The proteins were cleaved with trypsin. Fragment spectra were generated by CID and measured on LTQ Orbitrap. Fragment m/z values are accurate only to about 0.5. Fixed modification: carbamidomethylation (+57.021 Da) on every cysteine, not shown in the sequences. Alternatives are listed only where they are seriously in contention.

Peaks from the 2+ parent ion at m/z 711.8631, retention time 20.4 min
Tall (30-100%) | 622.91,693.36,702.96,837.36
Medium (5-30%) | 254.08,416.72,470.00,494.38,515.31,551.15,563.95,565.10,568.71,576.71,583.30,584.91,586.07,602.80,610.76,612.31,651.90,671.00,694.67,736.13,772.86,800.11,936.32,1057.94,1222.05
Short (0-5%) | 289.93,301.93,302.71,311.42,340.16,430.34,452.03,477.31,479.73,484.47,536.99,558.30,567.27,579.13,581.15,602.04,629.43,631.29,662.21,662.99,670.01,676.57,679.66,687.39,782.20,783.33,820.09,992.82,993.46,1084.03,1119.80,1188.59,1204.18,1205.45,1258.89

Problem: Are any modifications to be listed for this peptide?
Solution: Yes, the peptide carries oxidation on M10.

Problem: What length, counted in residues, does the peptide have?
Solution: 13 residues in total.

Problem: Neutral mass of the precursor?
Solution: A neutral mass of 1421.712 Da follows from (m/z − 1.00728) × 2.

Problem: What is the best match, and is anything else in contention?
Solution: VTDNGVTIEM[Oxidation]TVK (confidence 99%)

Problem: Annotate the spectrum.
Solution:
- b5-NH3, 470.00
- b6, 586.07
- y11-H2O²⁺, 602.80
- y5, 622.91
- precursor-H2O²⁺, 702.96
- y6, 736.13
- b8-H2O, 782.20
- b8, 800.11
- y7, 837.36
- y8, 936.32
- y9, 993.46
- y11-NH3, 1205.45